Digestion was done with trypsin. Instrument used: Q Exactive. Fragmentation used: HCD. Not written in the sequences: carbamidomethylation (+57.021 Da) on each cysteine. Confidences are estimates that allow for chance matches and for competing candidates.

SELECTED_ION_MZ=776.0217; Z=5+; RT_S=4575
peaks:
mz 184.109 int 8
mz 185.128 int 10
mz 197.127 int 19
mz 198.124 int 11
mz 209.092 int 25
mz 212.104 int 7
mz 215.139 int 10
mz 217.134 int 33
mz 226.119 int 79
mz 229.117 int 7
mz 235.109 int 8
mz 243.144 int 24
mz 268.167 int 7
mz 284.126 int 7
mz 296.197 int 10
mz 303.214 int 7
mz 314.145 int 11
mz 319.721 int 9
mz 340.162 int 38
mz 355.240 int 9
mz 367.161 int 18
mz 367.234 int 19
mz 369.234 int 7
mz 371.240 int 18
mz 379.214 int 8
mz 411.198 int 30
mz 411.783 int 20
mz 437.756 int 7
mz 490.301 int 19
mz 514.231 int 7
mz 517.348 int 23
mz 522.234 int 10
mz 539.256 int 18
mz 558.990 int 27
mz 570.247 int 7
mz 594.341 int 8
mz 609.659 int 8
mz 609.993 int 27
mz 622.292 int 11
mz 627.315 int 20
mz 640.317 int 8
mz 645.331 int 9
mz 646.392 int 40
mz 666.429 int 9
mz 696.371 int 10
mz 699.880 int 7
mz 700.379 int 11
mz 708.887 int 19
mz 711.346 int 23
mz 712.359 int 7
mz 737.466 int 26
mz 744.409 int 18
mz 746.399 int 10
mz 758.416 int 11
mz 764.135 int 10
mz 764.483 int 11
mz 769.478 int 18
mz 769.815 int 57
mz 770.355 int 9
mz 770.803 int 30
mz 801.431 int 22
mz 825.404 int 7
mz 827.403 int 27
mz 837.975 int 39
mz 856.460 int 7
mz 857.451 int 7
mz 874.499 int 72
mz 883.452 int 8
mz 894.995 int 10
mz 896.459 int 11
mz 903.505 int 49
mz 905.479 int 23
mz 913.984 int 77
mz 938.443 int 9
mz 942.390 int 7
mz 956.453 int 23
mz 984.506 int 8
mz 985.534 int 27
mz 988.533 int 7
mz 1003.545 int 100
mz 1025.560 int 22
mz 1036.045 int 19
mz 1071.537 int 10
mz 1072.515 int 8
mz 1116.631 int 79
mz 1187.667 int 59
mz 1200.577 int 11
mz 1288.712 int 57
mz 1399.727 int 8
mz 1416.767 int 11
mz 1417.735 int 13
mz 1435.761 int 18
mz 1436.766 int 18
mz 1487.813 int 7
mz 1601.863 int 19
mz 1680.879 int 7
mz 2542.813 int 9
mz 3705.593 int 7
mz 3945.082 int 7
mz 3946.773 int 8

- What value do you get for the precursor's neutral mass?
  3875.072 Da = 5 × (m/z − 1.00728).

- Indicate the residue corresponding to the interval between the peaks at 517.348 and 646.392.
  They sit 129.044 apart, and that matches glutamate (E) (residue mass 129.043).

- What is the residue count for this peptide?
  A total of 35 residues.

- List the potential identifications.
  NKKPVVALESTIISHGMPFPQNAQTAIEVEETIRK [secure]

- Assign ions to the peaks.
  185.128 (AL internal); 197.127 (PV internal); 215.139 (TI internal); 226.119 (b2-NH3); 229.117 (EV internal); 243.144 (b2); 296.197 (PVV internal); 303.214 (y2); 314.145 (QNA internal); 340.162 (PQN internal); 367.234 (PVVA internal); 369.234 (b7²⁺); 371.240 (b3); 379.214 (y6-H2O²⁺); 411.198 (PQNA internal); 437.756 (y7²⁺); 490.301 (b9²⁺); 517.348 (y4); 539.256 (PQNAQ internal); 558.990 (b16³⁺); 594.341 (y10²⁺); 609.659 (y16³⁺); 646.392 (y5); 666.429 (b6); 699.880 (y12-H2O²⁺); 700.379 (y12-NH3²⁺); 708.887 (y12²⁺); 737.466 (b7); 744.409 (y13²⁺); 758.416 (y6-NH3); 801.431 (y14²⁺); 837.975 (b16²⁺); 856.460 (y15-H2O²⁺); 874.499 (y7); 894.995 (b17-NH3²⁺); 903.505 (b17²⁺); 905.479 (y16-NH3²⁺); 913.984 (y16²⁺); 985.534 (y8-H2O); 1003.545 (y8); 1025.560 (b19²⁺); 1036.045 (y18²⁺); 1116.631 (y9); 1187.667 (y10); 1288.712 (y11); 1399.727 (y12-NH3); 1416.767 (y12); 1487.813 (y13); 1601.863 (y14)